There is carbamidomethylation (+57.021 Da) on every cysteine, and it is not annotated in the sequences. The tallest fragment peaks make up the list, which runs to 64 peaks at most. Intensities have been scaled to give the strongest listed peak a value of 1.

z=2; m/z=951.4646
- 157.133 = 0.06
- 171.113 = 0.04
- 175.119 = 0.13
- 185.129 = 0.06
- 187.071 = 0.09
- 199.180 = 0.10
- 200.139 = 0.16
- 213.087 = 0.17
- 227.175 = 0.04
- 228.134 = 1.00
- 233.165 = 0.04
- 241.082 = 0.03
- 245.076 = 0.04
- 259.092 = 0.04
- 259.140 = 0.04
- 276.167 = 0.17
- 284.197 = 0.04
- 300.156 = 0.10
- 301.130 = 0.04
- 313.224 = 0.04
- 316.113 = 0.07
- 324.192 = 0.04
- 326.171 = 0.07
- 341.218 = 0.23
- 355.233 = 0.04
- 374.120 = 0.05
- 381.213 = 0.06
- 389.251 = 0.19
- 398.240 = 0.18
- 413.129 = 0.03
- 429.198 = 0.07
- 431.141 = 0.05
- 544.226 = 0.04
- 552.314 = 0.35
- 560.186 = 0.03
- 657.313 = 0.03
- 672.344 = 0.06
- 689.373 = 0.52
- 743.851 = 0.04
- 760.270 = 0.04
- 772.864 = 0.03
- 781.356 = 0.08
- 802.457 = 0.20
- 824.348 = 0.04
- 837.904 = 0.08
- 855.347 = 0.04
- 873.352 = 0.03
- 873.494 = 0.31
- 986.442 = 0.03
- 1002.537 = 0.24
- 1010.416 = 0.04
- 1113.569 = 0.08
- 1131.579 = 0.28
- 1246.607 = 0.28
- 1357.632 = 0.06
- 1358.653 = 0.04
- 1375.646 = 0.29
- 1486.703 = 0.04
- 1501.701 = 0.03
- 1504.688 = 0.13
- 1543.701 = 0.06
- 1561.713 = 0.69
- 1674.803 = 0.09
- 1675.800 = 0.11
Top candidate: [+43.0058]-ALLGEEDEEALHYLTR
How sure: 0.99
Formula: C82H128N22O30 | Error: -1.1 ppm | Cleavages seen: 14 of 15 | From protein: Protein SET (SET, Q01105) | Residues: 107-122 | Protein's organism: Homo sapiens | Precursor neutral mass: 1900.915 Da | Residues whose order the peaks leave open: A1-L2
Peak assignments:
157.133,AL-CO internal
171.113,LG internal
175.119,y1
185.129,AL internal
187.071,GE internal
199.180,LL-CO internal
200.139,a2
227.175,LL internal
228.134,b2
241.082,EE-H2O internal
245.076,ED internal
259.092,EE internal
259.140,y2-NH3
276.167,y2
284.197,LLG internal
300.156,LGE internal
301.130,HY internal
313.224,a3
316.113,GEE internal
341.218,b3
374.120,EED internal
389.251,y3
398.240,b4
429.198,LGEE internal
431.141,GEED internal
552.314,y4
672.344,y5-NH3
689.373,y5
743.851,y12-H2O++
781.356,y13++
802.457,y6
837.904,y14++
873.494,y7
1002.537,y8
1113.569,y9-H2O
1131.579,y9
1246.607,y10
1357.632,y11-H2O
1375.646,y11
1504.688,y12
1543.701,y13-H2O
1561.713,y13
1674.803,y14
1675.800,y14 M+1

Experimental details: Source species: Homo sapiens. Proteins from tissues or cells fractionated by SDS-PAGE (gel bands) or tryptic peptides fractionated by basic pH reversed-phase chromatography; fractions analysed by LC-MS/MS on LTQ Orbitrap Velos or Elite with high-resolution MS and MS/MS. Sample conditions: clinical group: histologically normal; time: adult; material: monocytes; extract: basic reversed-phase peptide fractionation; method: basic reversed-phase fractionation, LTQ Orbitrap Elite; fraction: 03. The experiment used HCD for fragmentation.